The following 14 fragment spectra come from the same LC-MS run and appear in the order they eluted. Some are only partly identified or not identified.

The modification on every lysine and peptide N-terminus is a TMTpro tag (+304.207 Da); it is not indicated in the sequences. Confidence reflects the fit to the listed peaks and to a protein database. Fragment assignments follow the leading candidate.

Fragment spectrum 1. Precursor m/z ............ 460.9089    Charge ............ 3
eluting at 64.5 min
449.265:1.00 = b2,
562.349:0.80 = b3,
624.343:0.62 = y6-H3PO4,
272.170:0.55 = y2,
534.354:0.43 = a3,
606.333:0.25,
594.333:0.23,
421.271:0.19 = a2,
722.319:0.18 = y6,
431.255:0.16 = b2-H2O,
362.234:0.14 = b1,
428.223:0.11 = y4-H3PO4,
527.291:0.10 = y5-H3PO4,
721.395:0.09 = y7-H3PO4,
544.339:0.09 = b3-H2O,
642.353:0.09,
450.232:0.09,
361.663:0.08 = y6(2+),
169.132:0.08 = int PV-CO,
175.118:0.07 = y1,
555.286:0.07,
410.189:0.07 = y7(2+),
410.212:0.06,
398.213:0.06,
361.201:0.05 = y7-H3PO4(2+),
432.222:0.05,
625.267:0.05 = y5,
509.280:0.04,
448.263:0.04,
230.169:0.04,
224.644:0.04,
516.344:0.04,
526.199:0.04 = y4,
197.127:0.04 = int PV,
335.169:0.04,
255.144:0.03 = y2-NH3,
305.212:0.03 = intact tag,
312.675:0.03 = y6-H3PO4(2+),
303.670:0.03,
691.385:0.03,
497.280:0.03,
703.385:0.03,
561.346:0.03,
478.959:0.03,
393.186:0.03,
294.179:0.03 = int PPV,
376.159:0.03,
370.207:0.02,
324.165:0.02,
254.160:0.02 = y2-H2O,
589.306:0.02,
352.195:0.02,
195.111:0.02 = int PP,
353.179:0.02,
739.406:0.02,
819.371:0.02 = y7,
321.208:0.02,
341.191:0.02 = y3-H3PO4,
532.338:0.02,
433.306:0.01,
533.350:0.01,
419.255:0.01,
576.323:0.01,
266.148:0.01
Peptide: GSLPPVSS[+79.9663]PR
Assignment confidence: 95%

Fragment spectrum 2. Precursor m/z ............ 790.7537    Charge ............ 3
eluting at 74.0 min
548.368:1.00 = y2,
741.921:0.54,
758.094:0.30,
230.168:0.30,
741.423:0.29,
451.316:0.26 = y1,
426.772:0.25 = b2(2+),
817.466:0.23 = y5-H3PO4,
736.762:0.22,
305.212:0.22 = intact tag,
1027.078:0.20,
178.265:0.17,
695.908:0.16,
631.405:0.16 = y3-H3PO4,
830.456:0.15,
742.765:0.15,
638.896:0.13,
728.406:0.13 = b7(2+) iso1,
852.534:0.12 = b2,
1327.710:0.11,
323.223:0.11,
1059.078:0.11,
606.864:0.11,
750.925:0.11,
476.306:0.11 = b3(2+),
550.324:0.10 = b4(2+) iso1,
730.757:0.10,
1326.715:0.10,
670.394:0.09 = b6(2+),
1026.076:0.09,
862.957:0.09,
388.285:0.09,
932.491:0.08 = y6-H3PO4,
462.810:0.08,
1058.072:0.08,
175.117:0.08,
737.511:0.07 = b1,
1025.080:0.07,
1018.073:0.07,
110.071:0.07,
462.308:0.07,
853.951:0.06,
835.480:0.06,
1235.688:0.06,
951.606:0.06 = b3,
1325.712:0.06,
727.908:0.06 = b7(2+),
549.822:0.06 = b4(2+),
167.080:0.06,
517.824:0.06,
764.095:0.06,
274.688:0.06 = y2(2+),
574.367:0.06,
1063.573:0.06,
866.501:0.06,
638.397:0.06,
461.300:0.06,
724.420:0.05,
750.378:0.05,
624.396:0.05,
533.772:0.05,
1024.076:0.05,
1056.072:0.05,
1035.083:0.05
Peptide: KDVM[+15.9949]LQN[+0.9840]GET[+79.9663]PK selected as M+1
Assignment confidence: 90%

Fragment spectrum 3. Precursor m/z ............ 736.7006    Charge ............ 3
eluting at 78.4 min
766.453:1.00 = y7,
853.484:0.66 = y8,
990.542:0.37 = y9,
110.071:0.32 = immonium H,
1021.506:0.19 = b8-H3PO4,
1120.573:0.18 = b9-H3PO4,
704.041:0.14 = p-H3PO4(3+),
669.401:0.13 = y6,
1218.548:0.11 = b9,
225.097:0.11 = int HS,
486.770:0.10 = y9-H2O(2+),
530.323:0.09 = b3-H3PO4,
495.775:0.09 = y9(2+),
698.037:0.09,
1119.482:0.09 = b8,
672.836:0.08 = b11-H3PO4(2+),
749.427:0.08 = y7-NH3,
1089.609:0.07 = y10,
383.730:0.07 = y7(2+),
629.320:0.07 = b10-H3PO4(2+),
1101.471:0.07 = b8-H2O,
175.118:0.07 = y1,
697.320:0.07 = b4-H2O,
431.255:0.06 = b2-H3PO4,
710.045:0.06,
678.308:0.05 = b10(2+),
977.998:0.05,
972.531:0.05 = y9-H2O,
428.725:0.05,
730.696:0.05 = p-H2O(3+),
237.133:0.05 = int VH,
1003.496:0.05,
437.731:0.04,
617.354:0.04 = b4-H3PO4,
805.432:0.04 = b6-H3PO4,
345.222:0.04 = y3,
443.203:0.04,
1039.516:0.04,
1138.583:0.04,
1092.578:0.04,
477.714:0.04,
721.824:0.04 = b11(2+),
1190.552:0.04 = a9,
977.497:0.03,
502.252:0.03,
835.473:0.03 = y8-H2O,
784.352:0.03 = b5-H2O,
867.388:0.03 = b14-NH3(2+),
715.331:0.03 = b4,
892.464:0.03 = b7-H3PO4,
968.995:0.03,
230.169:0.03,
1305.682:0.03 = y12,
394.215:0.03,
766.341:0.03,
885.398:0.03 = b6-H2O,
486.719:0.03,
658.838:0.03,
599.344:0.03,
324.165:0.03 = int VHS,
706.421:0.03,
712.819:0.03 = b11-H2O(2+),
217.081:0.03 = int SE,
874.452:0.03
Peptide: GS[+79.9663]VSSTSEVHSPPNIGLR
Assignment confidence: 95%

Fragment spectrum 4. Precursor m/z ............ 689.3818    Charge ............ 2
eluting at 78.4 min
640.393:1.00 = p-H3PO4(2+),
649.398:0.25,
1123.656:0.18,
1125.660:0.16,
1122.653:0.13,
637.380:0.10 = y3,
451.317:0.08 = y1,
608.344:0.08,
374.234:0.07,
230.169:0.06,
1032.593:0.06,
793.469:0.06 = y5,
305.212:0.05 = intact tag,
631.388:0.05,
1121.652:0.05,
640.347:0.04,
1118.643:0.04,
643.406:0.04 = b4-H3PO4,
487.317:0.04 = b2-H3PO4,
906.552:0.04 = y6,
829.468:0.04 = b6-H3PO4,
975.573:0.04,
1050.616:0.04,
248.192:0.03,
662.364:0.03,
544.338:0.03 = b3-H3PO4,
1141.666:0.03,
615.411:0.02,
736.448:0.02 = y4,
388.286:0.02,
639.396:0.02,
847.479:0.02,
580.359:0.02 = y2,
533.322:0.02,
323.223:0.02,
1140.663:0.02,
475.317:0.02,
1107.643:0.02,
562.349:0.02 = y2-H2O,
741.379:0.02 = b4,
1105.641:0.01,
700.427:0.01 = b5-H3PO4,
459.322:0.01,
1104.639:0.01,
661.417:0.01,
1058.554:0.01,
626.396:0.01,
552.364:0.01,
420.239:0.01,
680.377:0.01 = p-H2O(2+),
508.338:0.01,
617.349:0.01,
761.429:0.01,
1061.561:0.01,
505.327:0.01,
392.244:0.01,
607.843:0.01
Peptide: S[+79.9663]LGVGEK
Assignment confidence: 98%

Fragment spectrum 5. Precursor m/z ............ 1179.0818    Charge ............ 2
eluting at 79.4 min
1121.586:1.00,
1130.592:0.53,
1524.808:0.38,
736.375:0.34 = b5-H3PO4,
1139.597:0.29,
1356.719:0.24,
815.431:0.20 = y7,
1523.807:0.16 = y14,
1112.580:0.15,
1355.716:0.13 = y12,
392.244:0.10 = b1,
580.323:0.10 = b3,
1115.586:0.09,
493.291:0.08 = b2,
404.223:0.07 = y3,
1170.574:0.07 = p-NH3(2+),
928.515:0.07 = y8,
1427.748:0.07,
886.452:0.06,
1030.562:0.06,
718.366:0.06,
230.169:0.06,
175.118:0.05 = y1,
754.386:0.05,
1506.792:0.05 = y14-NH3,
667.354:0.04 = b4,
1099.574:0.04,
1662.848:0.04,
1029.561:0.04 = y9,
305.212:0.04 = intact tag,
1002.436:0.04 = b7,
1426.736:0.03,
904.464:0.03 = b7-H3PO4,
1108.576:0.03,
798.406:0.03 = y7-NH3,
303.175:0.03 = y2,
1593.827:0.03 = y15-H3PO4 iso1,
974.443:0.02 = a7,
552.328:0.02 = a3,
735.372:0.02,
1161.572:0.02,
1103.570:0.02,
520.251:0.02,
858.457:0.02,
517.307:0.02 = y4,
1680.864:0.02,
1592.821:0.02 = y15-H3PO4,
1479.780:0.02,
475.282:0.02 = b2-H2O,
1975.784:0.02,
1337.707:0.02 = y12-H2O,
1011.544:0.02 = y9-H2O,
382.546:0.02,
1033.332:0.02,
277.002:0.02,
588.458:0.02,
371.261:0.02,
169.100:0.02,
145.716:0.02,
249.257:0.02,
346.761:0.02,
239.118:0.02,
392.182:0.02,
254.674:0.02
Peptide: STSSS[+79.9663]PAPTQTLPNSITQR
Assignment confidence: 99%

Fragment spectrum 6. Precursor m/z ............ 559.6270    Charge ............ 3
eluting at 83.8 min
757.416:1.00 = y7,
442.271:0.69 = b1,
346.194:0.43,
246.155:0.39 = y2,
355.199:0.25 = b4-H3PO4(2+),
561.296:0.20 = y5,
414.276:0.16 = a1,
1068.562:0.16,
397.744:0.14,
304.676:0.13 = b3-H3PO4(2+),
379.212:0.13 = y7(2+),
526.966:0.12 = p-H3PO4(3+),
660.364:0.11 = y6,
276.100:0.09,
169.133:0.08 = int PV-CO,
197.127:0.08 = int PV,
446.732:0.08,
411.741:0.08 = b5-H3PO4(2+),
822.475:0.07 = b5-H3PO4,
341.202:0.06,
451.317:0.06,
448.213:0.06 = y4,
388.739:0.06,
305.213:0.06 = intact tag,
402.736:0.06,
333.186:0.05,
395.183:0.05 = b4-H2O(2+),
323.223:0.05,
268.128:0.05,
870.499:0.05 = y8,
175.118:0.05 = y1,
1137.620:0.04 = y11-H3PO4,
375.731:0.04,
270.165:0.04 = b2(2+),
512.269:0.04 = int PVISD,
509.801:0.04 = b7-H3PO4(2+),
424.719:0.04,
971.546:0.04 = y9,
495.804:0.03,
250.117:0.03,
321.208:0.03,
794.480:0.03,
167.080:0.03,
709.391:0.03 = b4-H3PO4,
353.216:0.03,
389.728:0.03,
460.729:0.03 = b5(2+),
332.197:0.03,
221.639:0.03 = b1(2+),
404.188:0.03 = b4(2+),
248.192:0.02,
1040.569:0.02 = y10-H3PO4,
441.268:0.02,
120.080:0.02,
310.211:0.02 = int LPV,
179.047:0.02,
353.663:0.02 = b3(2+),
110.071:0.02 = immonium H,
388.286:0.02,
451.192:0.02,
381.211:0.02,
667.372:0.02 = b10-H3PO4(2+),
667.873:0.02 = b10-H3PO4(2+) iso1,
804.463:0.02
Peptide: HPS[+79.9663]TLPVISDAR
Assignment confidence: 99%

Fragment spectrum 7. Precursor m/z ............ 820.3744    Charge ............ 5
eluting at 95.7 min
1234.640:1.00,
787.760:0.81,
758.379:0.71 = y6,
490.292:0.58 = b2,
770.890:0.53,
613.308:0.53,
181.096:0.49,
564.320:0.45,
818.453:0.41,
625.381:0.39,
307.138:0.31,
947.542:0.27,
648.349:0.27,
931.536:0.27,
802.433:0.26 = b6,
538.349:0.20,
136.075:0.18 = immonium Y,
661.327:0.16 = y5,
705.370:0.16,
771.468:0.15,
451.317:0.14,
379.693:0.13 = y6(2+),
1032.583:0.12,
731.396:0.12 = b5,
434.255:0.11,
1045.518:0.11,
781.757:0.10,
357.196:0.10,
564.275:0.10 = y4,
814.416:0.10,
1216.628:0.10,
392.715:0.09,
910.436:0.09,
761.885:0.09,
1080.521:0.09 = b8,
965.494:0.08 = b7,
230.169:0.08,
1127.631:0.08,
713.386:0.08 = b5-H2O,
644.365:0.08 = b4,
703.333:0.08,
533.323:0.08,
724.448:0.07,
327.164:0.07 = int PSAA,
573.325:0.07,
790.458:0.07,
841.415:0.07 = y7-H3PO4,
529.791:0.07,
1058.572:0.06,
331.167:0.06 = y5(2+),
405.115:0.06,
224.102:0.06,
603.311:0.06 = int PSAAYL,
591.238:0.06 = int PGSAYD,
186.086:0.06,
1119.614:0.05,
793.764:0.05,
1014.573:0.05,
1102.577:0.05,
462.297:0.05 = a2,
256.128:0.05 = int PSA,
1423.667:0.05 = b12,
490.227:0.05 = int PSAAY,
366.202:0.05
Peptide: GQPGSAYDGTGQPSAAYLSM[+15.9949]SQGAVANANST[+79.9663]PPPYER
Assignment confidence: 70%
Competing matches: GQPGSAYDGTGQPSAAYLSM[+15.9949]SQGAVANANS[+79.9663]TPPPYER (prob. 5%); GQPGSAYDGTGQPSAAY[+79.9663]LSM[+15.9949]SQGAVANANSTPPPYER (prob. 5%)
Same sequence; the site is what is uncertain.

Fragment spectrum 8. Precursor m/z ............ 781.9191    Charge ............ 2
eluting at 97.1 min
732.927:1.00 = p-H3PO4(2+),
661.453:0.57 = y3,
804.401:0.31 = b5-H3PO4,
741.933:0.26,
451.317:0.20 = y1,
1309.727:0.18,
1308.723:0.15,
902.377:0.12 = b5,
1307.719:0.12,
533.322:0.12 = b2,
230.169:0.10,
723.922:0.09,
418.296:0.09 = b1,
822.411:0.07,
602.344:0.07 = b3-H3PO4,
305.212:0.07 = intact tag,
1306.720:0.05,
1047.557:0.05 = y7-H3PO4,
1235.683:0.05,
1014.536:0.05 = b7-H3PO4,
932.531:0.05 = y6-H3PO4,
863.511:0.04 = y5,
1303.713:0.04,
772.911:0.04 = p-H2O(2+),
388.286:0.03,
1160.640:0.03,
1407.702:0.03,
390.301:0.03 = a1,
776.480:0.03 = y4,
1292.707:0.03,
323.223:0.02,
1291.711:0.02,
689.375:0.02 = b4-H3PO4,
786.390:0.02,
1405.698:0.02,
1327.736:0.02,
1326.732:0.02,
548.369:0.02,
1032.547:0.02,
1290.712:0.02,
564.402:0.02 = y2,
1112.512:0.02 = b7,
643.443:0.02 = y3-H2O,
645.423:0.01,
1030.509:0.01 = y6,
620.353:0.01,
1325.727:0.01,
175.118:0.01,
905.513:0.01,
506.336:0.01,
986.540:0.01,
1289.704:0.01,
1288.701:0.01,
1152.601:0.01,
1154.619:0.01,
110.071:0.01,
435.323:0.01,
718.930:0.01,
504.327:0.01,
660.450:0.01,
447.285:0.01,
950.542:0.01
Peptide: LDS[+79.9663]SDPLK
Assignment confidence: 80%
Competing matches: LDSS[+79.9663]DPLK (prob. 20%)
Same sequence; the site is what is uncertain.

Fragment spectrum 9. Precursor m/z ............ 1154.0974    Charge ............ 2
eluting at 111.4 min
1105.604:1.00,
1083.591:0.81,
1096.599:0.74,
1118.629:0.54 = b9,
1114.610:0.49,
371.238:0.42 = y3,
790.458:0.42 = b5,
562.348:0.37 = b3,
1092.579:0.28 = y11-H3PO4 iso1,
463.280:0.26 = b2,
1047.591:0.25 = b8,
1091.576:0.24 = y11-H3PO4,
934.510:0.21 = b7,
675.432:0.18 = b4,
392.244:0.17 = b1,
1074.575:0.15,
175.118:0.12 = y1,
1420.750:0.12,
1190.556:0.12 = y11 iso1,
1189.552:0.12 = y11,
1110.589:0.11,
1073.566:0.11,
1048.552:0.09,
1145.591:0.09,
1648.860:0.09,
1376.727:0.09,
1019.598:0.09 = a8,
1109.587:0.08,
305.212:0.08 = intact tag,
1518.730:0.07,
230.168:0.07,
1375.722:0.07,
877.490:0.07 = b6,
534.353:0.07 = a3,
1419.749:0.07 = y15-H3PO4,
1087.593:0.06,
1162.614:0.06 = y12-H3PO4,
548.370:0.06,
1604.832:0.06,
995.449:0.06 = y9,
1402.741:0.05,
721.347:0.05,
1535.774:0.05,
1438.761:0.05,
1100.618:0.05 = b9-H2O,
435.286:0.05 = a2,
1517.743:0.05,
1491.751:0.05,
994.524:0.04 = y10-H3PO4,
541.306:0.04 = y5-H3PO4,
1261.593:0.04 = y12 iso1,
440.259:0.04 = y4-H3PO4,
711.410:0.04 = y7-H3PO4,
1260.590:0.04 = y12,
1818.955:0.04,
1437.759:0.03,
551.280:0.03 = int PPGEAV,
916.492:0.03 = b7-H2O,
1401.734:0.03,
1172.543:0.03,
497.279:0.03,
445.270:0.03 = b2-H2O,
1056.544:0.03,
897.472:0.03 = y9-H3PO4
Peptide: SAVLDSGLAPPGEAVTS[+79.9663]PVR
Assignment confidence: 98%

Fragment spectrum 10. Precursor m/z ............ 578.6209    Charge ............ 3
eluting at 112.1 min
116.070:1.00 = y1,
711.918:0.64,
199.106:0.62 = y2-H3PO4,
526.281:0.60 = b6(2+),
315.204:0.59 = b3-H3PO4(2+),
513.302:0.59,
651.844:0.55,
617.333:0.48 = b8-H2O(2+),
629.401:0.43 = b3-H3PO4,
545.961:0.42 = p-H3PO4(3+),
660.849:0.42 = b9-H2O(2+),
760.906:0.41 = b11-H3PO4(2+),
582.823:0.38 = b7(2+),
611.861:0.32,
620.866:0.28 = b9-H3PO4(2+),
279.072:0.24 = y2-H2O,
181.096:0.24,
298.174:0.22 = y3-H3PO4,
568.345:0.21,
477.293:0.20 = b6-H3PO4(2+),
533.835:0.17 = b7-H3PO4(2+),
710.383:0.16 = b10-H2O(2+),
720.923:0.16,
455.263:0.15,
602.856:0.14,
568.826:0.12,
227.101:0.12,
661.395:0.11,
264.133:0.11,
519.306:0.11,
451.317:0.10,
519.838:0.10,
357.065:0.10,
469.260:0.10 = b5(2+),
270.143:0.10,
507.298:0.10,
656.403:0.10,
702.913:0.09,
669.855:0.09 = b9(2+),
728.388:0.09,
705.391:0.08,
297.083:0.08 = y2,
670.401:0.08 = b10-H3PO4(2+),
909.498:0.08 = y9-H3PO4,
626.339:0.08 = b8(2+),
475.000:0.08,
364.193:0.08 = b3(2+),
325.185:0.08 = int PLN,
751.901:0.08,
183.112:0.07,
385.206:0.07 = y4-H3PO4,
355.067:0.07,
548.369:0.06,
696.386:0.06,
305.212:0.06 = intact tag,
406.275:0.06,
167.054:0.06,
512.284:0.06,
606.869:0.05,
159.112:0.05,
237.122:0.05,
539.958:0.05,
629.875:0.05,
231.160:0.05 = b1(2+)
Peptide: RVS[+79.9663]PLNLSSVT[+79.9663]P
Assignment confidence: 95%

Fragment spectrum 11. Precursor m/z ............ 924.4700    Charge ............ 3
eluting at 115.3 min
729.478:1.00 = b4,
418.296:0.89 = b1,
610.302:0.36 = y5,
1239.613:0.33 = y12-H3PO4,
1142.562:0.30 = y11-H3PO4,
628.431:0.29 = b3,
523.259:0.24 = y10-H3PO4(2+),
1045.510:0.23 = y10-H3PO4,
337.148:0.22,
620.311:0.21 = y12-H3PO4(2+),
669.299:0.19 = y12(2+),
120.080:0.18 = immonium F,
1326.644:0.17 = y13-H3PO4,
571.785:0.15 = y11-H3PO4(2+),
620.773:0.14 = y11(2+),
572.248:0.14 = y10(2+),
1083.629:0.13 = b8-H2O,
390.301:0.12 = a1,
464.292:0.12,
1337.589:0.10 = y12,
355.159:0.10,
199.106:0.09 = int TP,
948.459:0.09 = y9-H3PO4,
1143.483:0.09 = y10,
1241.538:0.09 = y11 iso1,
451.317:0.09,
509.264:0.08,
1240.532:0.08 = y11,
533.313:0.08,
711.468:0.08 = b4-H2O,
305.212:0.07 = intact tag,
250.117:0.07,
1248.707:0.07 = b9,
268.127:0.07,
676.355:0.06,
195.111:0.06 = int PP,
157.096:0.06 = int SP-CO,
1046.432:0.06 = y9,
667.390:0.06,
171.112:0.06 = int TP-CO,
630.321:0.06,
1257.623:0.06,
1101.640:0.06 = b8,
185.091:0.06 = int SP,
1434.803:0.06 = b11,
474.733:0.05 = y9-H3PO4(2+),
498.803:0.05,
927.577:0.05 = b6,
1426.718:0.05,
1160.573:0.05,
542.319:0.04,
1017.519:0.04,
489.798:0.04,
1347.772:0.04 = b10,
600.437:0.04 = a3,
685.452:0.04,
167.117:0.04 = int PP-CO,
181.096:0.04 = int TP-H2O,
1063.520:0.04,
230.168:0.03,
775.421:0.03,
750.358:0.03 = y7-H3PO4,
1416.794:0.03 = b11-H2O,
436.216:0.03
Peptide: IPITPTSSFVSPPPPTAS[+79.9663]PHSNR
Assignment confidence: 95%

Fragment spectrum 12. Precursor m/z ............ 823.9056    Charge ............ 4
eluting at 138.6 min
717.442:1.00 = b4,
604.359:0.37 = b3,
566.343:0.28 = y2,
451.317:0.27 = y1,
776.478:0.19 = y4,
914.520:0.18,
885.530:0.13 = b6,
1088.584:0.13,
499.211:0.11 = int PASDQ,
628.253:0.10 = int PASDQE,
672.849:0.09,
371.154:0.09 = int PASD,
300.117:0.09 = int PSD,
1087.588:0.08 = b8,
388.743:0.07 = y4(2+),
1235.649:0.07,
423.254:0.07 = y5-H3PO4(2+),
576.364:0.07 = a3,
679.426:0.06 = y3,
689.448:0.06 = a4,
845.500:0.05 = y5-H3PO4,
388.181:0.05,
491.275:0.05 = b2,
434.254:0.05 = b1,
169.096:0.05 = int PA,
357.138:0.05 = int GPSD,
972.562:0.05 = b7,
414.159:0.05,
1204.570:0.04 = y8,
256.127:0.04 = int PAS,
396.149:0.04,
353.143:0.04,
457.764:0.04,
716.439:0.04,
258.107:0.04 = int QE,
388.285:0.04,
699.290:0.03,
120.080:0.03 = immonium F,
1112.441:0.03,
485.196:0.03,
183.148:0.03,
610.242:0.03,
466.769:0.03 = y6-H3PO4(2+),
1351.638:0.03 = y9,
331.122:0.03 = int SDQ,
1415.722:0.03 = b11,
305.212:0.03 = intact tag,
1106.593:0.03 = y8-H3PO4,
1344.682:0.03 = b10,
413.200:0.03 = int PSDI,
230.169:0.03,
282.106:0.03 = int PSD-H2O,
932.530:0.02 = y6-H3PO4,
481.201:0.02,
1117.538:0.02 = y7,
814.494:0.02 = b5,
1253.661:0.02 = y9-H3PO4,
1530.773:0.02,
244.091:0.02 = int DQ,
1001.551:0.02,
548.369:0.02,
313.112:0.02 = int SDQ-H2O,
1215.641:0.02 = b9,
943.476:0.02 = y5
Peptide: EGLLPASDQEAGGPSDIFSSSS[+79.9663]PLDK
Assignment confidence: 99%

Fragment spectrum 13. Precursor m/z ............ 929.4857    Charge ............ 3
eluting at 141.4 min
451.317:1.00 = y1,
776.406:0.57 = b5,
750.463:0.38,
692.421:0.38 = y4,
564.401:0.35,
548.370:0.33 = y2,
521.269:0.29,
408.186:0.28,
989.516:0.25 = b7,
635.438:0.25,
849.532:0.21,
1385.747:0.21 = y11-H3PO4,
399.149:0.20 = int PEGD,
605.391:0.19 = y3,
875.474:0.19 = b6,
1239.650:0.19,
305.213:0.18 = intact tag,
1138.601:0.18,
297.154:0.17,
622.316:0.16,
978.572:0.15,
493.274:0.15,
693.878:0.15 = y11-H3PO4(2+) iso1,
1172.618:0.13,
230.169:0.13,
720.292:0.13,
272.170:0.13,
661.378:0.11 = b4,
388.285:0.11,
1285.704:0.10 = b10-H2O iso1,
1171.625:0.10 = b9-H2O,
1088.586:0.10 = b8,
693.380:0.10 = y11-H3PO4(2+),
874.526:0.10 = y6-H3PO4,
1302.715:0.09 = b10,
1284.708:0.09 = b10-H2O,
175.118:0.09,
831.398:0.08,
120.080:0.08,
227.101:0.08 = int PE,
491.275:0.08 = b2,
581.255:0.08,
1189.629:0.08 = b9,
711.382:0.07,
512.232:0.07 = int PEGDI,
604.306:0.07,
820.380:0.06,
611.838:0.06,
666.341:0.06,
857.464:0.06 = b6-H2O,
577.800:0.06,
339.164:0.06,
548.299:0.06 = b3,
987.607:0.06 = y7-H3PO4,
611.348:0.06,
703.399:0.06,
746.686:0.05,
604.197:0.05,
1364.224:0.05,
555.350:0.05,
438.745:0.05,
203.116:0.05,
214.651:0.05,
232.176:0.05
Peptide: GEGLDVNVTLPEGDIS[+79.9663]ISGPK selected as M+1
Assignment confidence: 98%

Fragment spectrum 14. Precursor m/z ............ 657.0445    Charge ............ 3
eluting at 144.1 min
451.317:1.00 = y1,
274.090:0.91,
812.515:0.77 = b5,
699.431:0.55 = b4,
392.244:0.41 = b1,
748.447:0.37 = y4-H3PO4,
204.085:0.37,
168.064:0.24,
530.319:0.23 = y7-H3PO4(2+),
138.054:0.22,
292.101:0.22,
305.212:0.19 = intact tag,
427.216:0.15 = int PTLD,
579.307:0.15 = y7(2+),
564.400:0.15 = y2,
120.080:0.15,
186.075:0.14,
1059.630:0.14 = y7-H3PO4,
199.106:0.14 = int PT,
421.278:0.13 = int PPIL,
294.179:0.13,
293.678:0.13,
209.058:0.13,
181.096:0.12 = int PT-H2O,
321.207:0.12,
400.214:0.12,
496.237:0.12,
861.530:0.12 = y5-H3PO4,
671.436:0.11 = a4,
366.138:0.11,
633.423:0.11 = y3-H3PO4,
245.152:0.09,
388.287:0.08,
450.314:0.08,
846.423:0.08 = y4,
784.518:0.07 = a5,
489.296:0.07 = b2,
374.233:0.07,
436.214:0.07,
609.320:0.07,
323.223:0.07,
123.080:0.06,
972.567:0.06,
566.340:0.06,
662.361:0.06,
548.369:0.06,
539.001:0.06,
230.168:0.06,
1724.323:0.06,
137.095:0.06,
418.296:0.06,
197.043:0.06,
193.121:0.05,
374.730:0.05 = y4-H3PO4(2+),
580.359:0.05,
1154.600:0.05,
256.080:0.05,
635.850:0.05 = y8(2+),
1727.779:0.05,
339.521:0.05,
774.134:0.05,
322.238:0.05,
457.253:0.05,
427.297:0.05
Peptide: SPPILPTLDS[+79.9663]LK
Assignment confidence: 99%

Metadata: Sample details: fraction: 7. The proteins were cleaved with trypsin. Fragmentation | HCD.